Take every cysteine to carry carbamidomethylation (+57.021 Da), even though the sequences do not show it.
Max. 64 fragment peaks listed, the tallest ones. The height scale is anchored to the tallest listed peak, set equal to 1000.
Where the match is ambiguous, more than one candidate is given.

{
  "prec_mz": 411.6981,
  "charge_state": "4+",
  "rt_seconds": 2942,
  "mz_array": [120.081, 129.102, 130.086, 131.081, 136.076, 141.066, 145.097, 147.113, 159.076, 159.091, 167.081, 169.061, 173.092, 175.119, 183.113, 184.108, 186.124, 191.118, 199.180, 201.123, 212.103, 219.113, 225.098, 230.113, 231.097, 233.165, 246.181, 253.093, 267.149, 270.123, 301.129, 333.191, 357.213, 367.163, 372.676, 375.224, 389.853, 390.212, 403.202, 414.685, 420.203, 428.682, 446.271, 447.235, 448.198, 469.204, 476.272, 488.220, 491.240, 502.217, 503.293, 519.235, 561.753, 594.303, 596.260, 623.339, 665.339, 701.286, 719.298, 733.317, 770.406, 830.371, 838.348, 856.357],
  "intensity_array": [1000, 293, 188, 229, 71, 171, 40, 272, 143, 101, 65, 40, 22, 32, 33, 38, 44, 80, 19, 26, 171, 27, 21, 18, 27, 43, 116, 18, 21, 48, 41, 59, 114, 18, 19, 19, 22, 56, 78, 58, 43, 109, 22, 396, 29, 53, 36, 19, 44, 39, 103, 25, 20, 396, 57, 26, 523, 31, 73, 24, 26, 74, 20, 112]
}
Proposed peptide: EGGKDSYHFFTEVK
Assignment confidence: strong
Modified residues: none; Elemental formula: C75H106N18O24; Explained intensity: 44%; Cleavages seen: 6 of 13; Observed mass: 1642.763 Da
Fragment assignments: 120.081 = imm(F) | 129.102 = y1-H2O | 147.113 = y1 | 130.086 = y1-NH3 | 159.076 = a2 | 246.181 = y2 | 357.213 = y3-H2O | 856.357 = b8-H2O | 428.682 = b8-H2O 2+ | 719.298 = b7-H2O | 136.076 = imm(Y) | 469.204 = b5-H2O | 169.061 = b2-H2O | 502.217 = b9-H2O 2+ | 476.272 = y4 | 448.198 = int(YHF) | 770.406 = y6 | 623.339 = y5 | 375.224 = y3
Probable second peptide in the scan: GTAFGGWK, charge 2, m/z 412.21; its peaks: 230.113 = b3 | 333.191 = y2 | 390.212 = y3 | 447.235 = y4 | 594.303 = y5 | 665.339 = y6

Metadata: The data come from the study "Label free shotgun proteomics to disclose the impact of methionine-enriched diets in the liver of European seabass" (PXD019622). Species: Dicentrarchus labrax. Liver protein extracted in urea/thiourea/CHAPS, 2-D cleanup, SP3 preparation, Trypsin/LysC digestion; nanoLC on 50 cm C18 EASY-Spray column coupled to Q Exactive, positive DDA top-10 HCD; TOP3 precursor-intensity label-free quantification. The sample: material: liver; time: 85 days of feeding. Cleavage enzyme: trypsin. The spectra were recorded on Q Exactive.